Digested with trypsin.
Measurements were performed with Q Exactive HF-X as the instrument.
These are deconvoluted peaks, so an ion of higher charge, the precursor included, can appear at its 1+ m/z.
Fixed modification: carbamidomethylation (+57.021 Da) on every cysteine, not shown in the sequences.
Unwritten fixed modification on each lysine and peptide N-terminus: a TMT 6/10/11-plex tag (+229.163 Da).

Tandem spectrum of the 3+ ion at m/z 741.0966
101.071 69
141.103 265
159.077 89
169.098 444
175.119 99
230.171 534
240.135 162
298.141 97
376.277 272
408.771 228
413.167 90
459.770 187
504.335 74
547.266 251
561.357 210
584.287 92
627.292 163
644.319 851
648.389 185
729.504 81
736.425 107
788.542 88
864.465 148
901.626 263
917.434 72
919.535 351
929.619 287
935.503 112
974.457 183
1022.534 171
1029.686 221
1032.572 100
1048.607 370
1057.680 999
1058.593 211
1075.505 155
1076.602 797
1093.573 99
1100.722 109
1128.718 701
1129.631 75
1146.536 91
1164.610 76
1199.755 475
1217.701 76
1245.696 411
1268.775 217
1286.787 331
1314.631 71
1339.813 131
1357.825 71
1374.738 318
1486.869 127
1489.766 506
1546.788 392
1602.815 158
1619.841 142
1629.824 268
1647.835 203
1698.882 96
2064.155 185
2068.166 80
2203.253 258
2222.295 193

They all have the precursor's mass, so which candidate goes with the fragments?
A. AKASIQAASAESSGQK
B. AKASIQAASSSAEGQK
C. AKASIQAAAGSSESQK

A. A count of matched b and y ions gives 18 for A, 14 for B and 11 for C.

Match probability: 0.99
Peak labels: Imm-Q 101.071, intact tag 230.171, y1+ 376.277, b4++ 408.771, y2+ 504.335, y3+ 561.357, y4+ 648.389, b3+ 729.504, y6+ 864.465, a5+ 901.626, b5+ 929.619, y7+ 935.503, y8+ 1022.534, a6+ 1029.686, b6+ 1057.680, y9+ 1093.573, a7+ 1100.722, b7+ 1128.718, y10+ 1164.610, b8+ 1199.755, b9-H2O+ 1268.775, b9+ 1286.787, b10-H2O+ 1339.813, b10+ 1357.825, b11+ 1486.869, y14-NH3+ 1546.788